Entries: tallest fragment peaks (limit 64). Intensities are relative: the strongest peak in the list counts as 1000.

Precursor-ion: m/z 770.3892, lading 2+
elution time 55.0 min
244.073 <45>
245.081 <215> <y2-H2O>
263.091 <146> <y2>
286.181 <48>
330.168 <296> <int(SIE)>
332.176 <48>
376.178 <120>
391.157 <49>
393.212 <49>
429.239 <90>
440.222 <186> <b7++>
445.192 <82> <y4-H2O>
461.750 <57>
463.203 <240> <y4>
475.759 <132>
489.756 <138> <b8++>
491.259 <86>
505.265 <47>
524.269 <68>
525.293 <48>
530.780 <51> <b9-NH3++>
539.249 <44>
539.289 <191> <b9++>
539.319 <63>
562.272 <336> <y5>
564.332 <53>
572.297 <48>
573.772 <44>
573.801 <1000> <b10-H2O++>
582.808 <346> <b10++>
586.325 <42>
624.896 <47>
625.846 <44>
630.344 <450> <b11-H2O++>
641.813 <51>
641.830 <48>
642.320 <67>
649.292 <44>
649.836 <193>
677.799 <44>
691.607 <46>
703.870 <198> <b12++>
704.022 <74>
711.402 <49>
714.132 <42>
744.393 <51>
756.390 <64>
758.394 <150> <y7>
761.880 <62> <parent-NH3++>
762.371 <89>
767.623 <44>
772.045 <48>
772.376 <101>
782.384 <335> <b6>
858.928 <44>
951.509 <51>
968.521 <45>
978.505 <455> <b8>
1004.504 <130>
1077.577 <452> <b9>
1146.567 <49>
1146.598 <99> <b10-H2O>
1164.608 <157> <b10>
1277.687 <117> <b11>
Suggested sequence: SFIRDYPVVSIED
P(correct): 99%
Not ruled out: none
PTMs: none
Chemical formula: C70H106N16O23
Matched intensity: 68%
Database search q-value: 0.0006
Protein: Alpha-enolase (ENO1, Q9XSJ4)
Species: Bos taurus
Observed mass: 1538.764 Da
Peptide ends: one end was not made by the enzyme

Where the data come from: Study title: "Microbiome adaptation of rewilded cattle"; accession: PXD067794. Species of origin: Bos taurus. The study examines the gut microbiome of a herd of rewilded cattle foraging on forest plants, grasses and seaweeds, using metagenomics, metaproteomics and plant DNA sequencing. Faecal samples from one collection period were analysed by metaproteomics to see which forages are digested and how microbial functions look. Recorded for this sample: material: feces; setting: rewilded free-ranging herd, forest and coastal foraging; extract: microbial cell protein, in-gel tryptic digest. Digest: trypsin. The experiment used timsTOF Pro as its mass spectrometer.